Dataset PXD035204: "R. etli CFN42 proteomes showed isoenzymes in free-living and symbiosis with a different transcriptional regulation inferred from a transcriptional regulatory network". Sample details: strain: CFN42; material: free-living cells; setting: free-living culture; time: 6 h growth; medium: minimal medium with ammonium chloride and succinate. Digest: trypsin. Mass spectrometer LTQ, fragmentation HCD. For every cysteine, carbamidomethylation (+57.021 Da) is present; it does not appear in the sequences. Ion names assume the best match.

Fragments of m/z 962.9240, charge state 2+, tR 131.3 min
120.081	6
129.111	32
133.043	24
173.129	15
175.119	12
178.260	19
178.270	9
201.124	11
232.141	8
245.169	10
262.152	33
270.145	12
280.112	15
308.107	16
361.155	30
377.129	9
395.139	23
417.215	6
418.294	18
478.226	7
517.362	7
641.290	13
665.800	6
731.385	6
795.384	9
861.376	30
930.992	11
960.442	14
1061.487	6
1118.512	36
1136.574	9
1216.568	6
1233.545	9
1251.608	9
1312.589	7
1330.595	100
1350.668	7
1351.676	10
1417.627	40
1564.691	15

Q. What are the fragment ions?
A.
175.119 → y1
262.152 → y2
478.226 → y4
641.290 → y5
861.376 → y7
960.442 → y8
1061.487 → y9
1118.512 → y10
1233.545 → y11
1330.595 → y12
665.800 → y12²⁺
1417.627 → y13
1564.691 → y14
201.124 → b2
361.155 → b3
1312.589 → y12-H2O
173.129 → a2
280.112 → internal-CF-CO
308.107 → internal-CF
377.129 → internal-CFS-H2O
395.139 → internal-CFS
120.081 → immonium F
133.043 → immonium C(cam)

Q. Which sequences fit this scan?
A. SICFSPDGTVGYYTDSR
Est. probability: 0.99
Alternative assignments: n/a